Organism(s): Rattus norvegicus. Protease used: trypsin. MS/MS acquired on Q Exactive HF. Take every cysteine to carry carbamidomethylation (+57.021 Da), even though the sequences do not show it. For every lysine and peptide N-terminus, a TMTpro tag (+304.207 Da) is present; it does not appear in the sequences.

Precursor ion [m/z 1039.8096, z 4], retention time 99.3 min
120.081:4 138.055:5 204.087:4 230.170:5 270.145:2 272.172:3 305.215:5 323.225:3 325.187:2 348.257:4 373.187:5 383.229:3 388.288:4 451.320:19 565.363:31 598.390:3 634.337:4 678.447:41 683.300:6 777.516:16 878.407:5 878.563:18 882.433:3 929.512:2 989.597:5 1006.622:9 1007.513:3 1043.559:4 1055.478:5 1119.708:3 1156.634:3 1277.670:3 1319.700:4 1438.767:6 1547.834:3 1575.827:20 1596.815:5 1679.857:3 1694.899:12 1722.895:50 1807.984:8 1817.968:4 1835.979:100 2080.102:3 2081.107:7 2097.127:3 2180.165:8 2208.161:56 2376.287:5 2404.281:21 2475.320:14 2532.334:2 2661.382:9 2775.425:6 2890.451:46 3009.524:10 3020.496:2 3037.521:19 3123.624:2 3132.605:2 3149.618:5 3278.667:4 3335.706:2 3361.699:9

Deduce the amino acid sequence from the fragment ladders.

The precursor sits at m/z 1039.8096 with charge 4+, so the neutral mass is 4155.209 Da.

The y series is read from the C-terminus and starts from water plus a proton (19.018):
y1 451.320: +432.302 = K(+304.21)
y2 565.363: +114.043 = N
y3 678.447: +113.084 = L/I
y4 777.516: +99.069 = V
y5 878.563: +101.047 = T
y6 1006.622: +128.059 = Q
y7 1119.708: +113.086 = L/I
Intact peptide (MH+) less the final y ion: 3036.51 = residues left unassigned

b ladder as read from the N-terminus, with a proton (1.007) as the base:
b ion 634.337: +633.330 = residues left unassigned
b ion 878.407: +244.070 = a gap that may be D + E, or M(+15.99) + P (this step gives no order)
b ion 1438.767: +560.360 = a gap that may be K(+304.21) + Q (this step gives no order)
b ion 1575.827: +137.060 = H
b ion 1722.895: +147.068 = F
b ion 1835.979: +113.084 = L/I
b ion 2080.102: +244.123 = a gap that may be F + P, or L/I + M (this step gives no order)
b ion 2208.161: +128.059 = Q
b ion 2404.281: +196.120 = a gap that may be P + V (this step gives no order)
b ion 2475.320: +71.039 = A
b ion 2532.334: +57.014 = G
b ion 2661.382: +129.048 = E
b ion 2775.425: +114.043 = N
b ion 2890.451: +115.026 = D
b ion 3037.521: +147.070 = F
b ion 3278.667: +241.146 = a gap that may be L/I + Q (this step gives no order)

The steps fix [gap 633.330][gap 244.070][gap 560.360]HFL[gap 244.123]Q[gap 196.120]AGENDFLQTVLNK, where a mass stands for residues that they leave open. L = Leu or Ile.

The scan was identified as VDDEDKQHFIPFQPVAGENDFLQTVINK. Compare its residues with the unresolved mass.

- [TMTpro]-VDD: calculated 633.329, observed 633.330
- ED: calculated 244.070, observed 244.070
- K[TMTpro]Q: calculated 560.361, observed 560.360
- PF: calculated 244.121, observed 244.123
- PV: calculated 196.121, observed 196.120
Its calculated mass is 4155.210 Da, and the precursor gives 4155.209.

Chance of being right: 0.99
Ion assignments:
120.081 immonium F
305.215 cleaved tag
325.187 int QPV
373.187 int PFQ
451.320 y1
565.363 y2
634.337 b3
678.447 y3
777.516 y4
878.407 b5
878.563 y5
989.597 y6-NH3
1006.622 y6
1119.708 y7
1438.767 b7
1547.834 a8
1575.827 b8
1694.899 a9
1722.895 b9
1807.984 a10
1817.968 b10-H2O
1835.979 b10
2080.102 b12
2081.107 b12 isotope
2180.165 a13
2208.161 b13
2376.287 a15
2404.281 b15
2475.320 b16
2532.334 b17
2661.382 b18
2775.425 b19
2890.451 b20
3009.524 a21
3020.496 b21-NH3
3037.521 b21
3132.605 b22-H2O
3278.667 b23
3361.699 b24-H2O